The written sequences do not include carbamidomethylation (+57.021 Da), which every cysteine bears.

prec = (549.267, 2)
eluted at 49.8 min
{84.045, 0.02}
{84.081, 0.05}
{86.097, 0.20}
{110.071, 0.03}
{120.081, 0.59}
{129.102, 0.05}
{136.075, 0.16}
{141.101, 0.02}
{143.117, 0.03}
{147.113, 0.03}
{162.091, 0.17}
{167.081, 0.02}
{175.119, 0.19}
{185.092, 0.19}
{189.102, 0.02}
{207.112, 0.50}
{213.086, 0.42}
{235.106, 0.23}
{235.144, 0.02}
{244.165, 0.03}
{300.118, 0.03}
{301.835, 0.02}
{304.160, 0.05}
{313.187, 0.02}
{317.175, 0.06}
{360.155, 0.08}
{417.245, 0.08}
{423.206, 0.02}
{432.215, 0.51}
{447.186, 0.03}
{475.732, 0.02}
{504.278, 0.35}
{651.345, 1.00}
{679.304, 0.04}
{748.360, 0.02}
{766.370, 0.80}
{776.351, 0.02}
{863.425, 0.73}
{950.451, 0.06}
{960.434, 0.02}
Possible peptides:
1) FSPDFSIER [0.99]
Modified residues: none | Chemical formula: C50H72N12O16 | Taxon: Sordaria macrospora | Residues the ladder does not order: none
Matched peaks: 84.05: imm. E-H2O | 86.10: imm. L/I | 120.08: imm. F | 167.08: internal-SP-H2O | 175.12: y1+ | 185.09: internal-SP | 207.11: a2+ | 213.09: internal-PD | 235.11: b2+ | 300.12: internal-SPD | 304.16: y2+ | 360.16: internal-PDF | 417.25: y3+ | 423.21: y7-H2O++ | 432.22: y7++ | 447.19: b4+ | 475.73: y8++ | 504.28: y4+ | 651.35: y5+ | 748.36: y6-H2O+ | 766.37: y6+ | 863.43: y7+ | 950.45: y8+

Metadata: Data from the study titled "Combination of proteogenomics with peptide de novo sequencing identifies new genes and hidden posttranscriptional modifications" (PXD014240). Organism: Sordaria macrospora. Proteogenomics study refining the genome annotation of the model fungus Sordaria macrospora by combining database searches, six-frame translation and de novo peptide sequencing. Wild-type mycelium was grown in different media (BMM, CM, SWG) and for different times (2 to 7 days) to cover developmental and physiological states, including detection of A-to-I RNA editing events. The sample: strain: R19027 (wild type); genotype: wild type; genome: PRJNA391581; material: mycelium; time: 7 days; medium: BMM liquid medium; method: trypsin digestion, pH 8. The digestion used trypsin.